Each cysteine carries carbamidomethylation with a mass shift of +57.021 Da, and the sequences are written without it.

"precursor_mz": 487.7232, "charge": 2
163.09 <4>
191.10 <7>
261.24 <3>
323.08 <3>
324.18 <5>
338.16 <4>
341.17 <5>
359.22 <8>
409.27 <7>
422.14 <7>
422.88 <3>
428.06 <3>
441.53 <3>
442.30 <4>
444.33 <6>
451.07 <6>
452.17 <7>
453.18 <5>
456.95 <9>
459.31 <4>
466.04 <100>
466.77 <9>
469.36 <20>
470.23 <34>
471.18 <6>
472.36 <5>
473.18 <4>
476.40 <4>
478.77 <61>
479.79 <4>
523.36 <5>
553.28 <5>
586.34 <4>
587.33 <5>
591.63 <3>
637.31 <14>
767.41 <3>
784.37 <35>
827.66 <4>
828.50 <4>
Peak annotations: a1 at 163.09, b1 at 191.10, y2-NH3 at 261.24, b2 at 338.16, y4 at 422.14, b3 at 452.17, precursor-H2O²⁺ at 478.77, y5 at 523.36, b4 at 553.28, y6 at 637.31, y7-NH3 at 767.41, y7 at 784.37, b7 at 828.50
Shortlist:
  (carb)-FFNTSGMK (90%)
Precursor mass error: -0.9 ppm | Cleavages seen: 5 of 7 | Protein: Uncharacterized protein YusI (yusI, O32175) | Species: Bacillus subtilis

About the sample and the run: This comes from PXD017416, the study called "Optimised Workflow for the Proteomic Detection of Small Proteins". Sample species: Bacillus subtilis subsp. subtilis str. 168. It compares small protein enrichment on small-pore solid phase material, alternative proteases to trypsin (Lys-C, Arg-C, chymotrypsin) and a proteogenomic search database, and applies the protocol to cells grown under 14 conditions. Sample conditions: strain: 168 trp+; material: cells; extract: Lys-C digest; method: LTQ Orbitrap Elite, CID. The protein sample was treated with trypsin for digestion. The technique used to fragment the peptides was CID. Low-resolution MS/MS; allow 0.5 m/z on fragment masses.